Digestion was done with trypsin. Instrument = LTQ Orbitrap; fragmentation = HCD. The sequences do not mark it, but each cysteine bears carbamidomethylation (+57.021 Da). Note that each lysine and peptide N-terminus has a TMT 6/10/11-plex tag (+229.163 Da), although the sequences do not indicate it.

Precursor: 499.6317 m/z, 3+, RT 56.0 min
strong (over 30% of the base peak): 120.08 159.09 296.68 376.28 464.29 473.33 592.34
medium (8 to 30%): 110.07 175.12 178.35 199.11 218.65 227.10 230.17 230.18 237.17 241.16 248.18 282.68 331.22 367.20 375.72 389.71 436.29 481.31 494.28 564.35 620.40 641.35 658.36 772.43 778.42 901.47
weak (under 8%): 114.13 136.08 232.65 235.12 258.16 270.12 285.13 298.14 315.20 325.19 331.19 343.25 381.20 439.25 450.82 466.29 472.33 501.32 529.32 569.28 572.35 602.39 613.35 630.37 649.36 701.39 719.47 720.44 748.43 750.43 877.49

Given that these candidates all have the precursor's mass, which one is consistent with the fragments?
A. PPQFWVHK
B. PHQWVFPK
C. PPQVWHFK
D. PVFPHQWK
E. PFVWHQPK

(B)

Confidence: 0.98
Assigned peaks:
- immonium H, 110.07
- immonium F, 120.08
- immonium W, 159.09
- cleaved tag, 230.17
- b_2 2+, 232.65
- y_2 2+, 237.17
- b_3 2+, 296.68
- y_1, 376.28
- b_4-NH3 2+, 381.20
- b_4 2+, 389.71
- a_2, 436.29
- b_5 2+, 439.25
- b_2, 464.29
- y_2, 473.33
- a_3, 564.35
- b_3, 592.34
- y_3-H2O, 602.39
- y_3, 620.40
- y_4, 719.47
- a_4, 750.43
- b_4, 778.42
- b_5, 877.49